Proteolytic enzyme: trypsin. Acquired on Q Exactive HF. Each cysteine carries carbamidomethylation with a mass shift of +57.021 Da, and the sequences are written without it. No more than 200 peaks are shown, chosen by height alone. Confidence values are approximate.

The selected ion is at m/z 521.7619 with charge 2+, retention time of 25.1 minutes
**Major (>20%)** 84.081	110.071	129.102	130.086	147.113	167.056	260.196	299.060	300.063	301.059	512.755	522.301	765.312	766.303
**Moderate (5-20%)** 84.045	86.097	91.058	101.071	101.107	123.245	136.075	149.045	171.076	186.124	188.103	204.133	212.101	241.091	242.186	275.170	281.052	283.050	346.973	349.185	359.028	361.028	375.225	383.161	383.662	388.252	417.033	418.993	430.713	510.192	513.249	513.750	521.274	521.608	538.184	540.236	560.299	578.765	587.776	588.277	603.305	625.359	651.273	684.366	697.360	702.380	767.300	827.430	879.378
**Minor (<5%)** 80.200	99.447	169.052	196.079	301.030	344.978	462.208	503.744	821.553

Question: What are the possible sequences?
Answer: QSSDHIDLK
Confidence: 0.99

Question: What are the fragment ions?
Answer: imm. Q-NH3 at 84.045; imm. K-NH3 at 84.081; imm. L/I at 86.097; a1 at 101.071; imm. K at 101.107; imm. H at 110.071; y1-H2O at 129.102; y1-NH3 at 130.086; y1 at 147.113; a2 at 188.103; y2-H2O at 242.186; y2 at 260.196; y3 at 375.225; b7-H2O++ at 383.161; b7-H2O++ M+1 at 383.662; p-H2O++ at 512.755; p-NH3++ at 513.249; p-NH3++ M+1 at 513.750; b5-NH3 at 538.184; y5 at 625.359; b6-NH3 at 651.273; b7-H2O at 765.312; b7-NH3 at 766.303; b7-NH3 M+1 at 767.300; y7 at 827.430; b8-NH3 at 879.378

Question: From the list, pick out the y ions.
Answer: y1, y2, y3, y5 and y7.